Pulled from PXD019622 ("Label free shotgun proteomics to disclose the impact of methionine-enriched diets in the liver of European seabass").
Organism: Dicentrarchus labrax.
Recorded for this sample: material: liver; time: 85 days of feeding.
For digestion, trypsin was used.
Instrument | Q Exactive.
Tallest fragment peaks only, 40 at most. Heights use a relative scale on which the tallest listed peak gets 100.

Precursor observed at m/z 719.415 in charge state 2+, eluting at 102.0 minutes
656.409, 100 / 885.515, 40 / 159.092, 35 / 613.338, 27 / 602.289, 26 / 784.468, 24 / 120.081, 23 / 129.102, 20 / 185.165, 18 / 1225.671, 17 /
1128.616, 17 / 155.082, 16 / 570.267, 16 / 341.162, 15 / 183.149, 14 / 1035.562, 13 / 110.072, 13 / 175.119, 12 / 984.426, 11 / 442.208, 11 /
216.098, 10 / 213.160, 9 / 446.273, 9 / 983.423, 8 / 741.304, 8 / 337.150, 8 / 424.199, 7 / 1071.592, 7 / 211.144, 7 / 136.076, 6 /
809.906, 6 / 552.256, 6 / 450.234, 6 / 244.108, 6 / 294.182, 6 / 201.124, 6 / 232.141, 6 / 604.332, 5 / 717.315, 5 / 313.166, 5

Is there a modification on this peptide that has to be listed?
None.

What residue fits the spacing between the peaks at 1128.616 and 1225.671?
The spacing of 97.055 matches proline (P), whose residue mass is 97.053.

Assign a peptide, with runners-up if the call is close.
LVPGWTQPITIGR (confident)

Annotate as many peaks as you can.
656.409 y6; 885.515 y8; 159.092 immonium W; 613.338 y11²⁺; 784.468 y7; 185.165 a2; 1225.671 y11; 1128.616 y10; 155.082 internal-PG; 570.267 internal-PGWTQ; 341.162 internal-PGW; 183.149 internal-PI-CO; 175.119 y1; 442.208 internal-PGWT; 213.160 b2; 446.273 y4; 1071.592 y9; 211.144 internal-PI; 244.108 internal-GW; 232.141 y2; 604.332 y11-H2O²⁺

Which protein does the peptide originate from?
Isocitrate dehydrogenase [NADP] (idh2, A0A8P4K6J7), residues 158 to 170.

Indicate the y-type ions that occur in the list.
y1, y2, y4, y6, y7, y8, y9, y10 and y11.

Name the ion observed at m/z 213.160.
m/z 213.160 = b2; the first 2 residues (LV), charge 1+.

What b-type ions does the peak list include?
b2.